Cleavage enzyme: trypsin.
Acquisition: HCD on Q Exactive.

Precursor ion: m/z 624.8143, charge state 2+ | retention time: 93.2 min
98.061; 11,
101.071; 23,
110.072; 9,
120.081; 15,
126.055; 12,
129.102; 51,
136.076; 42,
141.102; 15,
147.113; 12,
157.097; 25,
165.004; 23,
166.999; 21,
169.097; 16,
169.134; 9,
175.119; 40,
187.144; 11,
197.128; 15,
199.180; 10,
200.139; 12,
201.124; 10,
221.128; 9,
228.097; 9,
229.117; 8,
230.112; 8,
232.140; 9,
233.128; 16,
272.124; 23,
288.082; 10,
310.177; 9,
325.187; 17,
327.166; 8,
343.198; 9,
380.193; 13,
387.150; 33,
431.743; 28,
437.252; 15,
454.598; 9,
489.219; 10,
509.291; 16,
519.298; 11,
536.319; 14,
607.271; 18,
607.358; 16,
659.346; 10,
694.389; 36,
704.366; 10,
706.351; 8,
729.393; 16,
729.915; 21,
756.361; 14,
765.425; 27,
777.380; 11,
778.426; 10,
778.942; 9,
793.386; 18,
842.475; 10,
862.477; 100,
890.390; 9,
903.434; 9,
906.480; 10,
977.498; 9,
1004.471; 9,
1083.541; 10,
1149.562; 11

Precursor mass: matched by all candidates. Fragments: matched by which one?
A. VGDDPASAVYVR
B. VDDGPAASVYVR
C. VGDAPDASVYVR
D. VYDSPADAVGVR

Candidate A: VGDDPASAVYVR. Matched fragment ions of the b and y series: 13 for A, 9 for B, 9 for C and 2 for D.

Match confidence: 0.99
Identified fragments: 175.119 y1; 437.252 y3; 536.319 y4; 607.358 y5; 694.389 y6; 765.425 y7; 862.477 y8; 431.743 y8(2+); 977.498 y9; 1149.562 y11; 157.097 b2; 272.124 b3; 387.150 b4; 519.298 y4-NH3; 129.102 a2; 141.102 internal PA-CO; 169.097 internal PA; 230.112 internal ASA; 288.082 internal GDD; 327.166 internal PASA; 136.076 imm(Y)